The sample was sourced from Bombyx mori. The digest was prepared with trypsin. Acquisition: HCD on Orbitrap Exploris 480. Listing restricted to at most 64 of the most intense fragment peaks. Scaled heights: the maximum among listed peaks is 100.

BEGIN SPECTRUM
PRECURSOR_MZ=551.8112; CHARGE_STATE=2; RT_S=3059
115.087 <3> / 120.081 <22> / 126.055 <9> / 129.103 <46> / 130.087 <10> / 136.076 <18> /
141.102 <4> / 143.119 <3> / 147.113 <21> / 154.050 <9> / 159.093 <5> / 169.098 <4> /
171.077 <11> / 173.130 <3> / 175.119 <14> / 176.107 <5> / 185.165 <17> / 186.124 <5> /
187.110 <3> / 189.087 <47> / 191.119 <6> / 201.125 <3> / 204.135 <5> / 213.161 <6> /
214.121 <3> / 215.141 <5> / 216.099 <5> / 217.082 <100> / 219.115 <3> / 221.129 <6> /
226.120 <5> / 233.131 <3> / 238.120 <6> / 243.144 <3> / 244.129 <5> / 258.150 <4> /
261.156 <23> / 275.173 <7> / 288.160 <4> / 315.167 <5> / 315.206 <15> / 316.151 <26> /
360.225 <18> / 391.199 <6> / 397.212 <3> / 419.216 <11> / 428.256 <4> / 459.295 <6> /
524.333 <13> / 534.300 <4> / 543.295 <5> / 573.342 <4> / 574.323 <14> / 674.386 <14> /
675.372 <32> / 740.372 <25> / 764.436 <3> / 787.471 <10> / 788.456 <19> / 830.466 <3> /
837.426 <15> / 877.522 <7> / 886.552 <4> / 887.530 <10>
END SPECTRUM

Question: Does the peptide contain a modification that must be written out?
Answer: No reportable modification.

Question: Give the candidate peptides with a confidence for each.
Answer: SEVITNVVNK 0.99

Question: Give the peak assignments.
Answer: 147.113 y1+, 261.156 y2+, 360.225 y3+, 459.295 y4+, 573.342 y5+, 674.386 y6+, 787.471 y7+, 217.082 b2+, 316.151 b3+, 129.103 y1-H2O+, 130.087 y1-NH3+, 243.144 y2-H2O+, 244.129 y2-NH3+, 189.087 a2+, 288.160 a3+, 543.295 prec-NH3++, 185.165 internal VI-CO, 186.124 internal NV-CO, 213.161 internal VI, 214.121 internal NV, 215.141 internal IT, 216.099 internal TN, 315.167 internal TNV